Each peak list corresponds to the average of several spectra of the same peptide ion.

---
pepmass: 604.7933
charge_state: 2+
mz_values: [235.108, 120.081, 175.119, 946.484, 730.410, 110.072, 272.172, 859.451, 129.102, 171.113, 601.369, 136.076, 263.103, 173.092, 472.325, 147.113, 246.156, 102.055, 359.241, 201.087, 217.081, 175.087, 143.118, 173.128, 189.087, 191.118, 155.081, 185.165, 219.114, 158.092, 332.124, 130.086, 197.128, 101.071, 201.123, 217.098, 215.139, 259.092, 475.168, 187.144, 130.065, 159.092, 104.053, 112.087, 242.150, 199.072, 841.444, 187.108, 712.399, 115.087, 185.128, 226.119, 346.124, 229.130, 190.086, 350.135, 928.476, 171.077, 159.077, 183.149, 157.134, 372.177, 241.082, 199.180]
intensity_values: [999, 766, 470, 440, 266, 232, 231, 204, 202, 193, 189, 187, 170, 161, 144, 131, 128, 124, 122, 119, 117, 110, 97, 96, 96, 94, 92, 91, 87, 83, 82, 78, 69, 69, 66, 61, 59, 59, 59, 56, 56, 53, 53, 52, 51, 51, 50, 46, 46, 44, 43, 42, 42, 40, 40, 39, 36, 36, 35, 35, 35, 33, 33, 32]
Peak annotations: {"imm E": 102.06, "imm R-NH3": 112.09, "imm F": 120.08, "IA-CO internal": 157.13, "y1-NH3": 158.09, "y1": 175.12, "IA internal": 185.13, "SE-CO internal": 189.09, "SE-H2O internal": 199.07, "SE internal": 217.08, "y2-NH3": 229.13, "a2": 235.11, "EE-H2O internal": 241.08, "y2": 246.16, "EE internal": 259.09, "b2": 263.10, "b3-H2O": 332.12, "SEE internal": 346.12, "b3": 350.14, "y3": 359.24, "EEI internal": 372.18, "y4": 472.33, "SEEE internal": 475.17, "y5": 601.37, "y6-H2O": 712.40, "y6": 730.41, "y7-H2O": 841.44, "y7": 859.45, "y8-H2O": 928.48, "y8": 946.48}
Putative IDs:
1) DFSEEEIIAR - 0.99
Modifications: none | Molecular formula: C52H81N13O20 | Theoretical neutral mass: 1207.5721 Da | Explained intensity: 62% | Bond coverage: 8 of 9 | Source protein: Fatty acid oxidation complex subunit alpha (fadB, P21177) | Protein positions: 621-630 | Protein's organism: Escherichia coli | Order taken from the database: D1-F2

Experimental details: Species: Escherichia coli. Fragmentation used: HCD.